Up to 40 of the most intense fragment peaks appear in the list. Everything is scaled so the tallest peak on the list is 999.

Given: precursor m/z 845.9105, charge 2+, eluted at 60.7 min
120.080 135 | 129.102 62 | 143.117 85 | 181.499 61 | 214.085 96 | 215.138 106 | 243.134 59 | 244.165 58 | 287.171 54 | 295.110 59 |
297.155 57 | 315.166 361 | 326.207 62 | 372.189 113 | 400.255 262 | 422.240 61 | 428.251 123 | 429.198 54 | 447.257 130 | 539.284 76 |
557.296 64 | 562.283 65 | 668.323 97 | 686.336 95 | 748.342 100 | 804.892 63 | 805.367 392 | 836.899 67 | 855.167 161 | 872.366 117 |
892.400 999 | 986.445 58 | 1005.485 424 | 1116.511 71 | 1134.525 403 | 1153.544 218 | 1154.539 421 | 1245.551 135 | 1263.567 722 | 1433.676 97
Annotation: 447.257 is y4; 562.283 is y5 +D; 748.342 is y7 +GE; 805.367 is y8 +G; 892.400 is y9 +S; 1005.485 is y10 +I; 1134.525 is y11 +E; 1263.567 is y12 +E; 1433.676 is y14 +GI; 315.166 is b4; 428.251 is b5 +I; 557.296 is b6 +E; 686.336 is b7 +E; 129.102 is y1-H2O; 1116.511 is y11-H2O; 1245.551 is y12-H2O; 297.155 is b4-H2O; 539.284 is b6-H2O; 668.323 is b7-H2O; 287.171 is a4; 400.255 is a5; 836.899 is p-H2O++; 215.138 is int(IE-CO); 243.134 is int(IE); 429.198 is int(GIEE)
Assignment: SGLGIEEISGGEDNSVK
Match probability: 99%
Close rivals: -
Mods: none
Theoretical neutral mass: 1689.8057 Da
Bond coverage: 10 of 16
From protein: Uncharacterized protein (KIW84_074231, A0A9D4VT82)
Position in protein: 74-90
Taxon: Pisum sativum
Measured neutral mass: 1689.806 Da
Stretches of unproven order: S1-L3, G11-E12, N14-K17

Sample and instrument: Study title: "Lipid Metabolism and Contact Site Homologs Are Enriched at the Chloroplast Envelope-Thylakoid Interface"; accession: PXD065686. Sample origin: Lathyrus oleraceus. Recorded for this sample: material: chloroplast membrane fraction; extract: sucrose gradient membrane fraction, in-gel tryptic digest. Proteolytic enzyme: trypsin. The data come from Orbitrap Eclipse.